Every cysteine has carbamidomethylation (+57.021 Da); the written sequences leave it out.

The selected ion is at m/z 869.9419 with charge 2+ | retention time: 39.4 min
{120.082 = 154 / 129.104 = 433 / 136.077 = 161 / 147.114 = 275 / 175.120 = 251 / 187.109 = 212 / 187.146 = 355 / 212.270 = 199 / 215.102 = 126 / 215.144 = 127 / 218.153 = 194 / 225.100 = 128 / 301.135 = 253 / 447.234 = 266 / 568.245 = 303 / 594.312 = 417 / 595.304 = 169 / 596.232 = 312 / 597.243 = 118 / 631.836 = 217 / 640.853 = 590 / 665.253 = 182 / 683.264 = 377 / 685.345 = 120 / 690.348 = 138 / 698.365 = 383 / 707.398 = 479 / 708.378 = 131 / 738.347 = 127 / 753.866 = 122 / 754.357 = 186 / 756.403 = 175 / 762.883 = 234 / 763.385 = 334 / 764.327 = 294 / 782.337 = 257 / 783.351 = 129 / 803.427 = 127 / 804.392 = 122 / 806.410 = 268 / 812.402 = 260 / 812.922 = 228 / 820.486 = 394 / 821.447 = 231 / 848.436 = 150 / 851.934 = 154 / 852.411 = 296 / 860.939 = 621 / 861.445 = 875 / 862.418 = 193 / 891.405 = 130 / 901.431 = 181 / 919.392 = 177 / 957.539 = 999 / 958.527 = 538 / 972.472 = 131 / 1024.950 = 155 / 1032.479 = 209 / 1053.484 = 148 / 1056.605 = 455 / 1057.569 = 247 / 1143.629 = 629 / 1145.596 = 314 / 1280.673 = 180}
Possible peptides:
* DVEDHSVHLLFSANR 99%
Formula: C75H115N23O25; Calculated mass: 1737.8434 Da; Mass error: +14.8 ppm; Backbone bonds with an ion: 11 of 14; Cleavage: one end was not made by the enzyme; Order not fixed by the main ion series: L10-F11, S12-N14
Fragment annotation: y8 (957.54) | parent-H2O(2+) 13C (861.45) | y10 (1143.63) | parent-H2O(2+) (860.94) | y11(2+) (640.85) | y9 (1056.61) | y12(2+) (698.37) | b6 (683.26) | y13(2+) 13C (763.39) | b5 (596.23) | b7-H2O (764.33) | y4 (447.23) | y14(2+) (812.40) | b7 (782.34) | y1 (175.12) | y13(2+) (762.88) | y11-H2O(2+) (631.84) | a2 (187.11) | b9 (1032.48) | y13-NH3(2+) (754.36) | b6-H2O (665.25) | y11 (1280.67) | b8 (919.39) | imm F (120.08) | y6-NH3 (690.35) | int(HS) (225.10) | y7-NH3 (803.43) | b2 (215.10) | y13-H2O(2+) (753.87)

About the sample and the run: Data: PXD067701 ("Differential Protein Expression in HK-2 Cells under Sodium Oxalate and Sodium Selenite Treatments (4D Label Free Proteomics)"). Biological source: Homo sapiens. Experimental condition: strain: HK-2; material: cells. Digested with trypsin. The mass spectrometer used was Q Exactive, with HCD as the fragmentation method.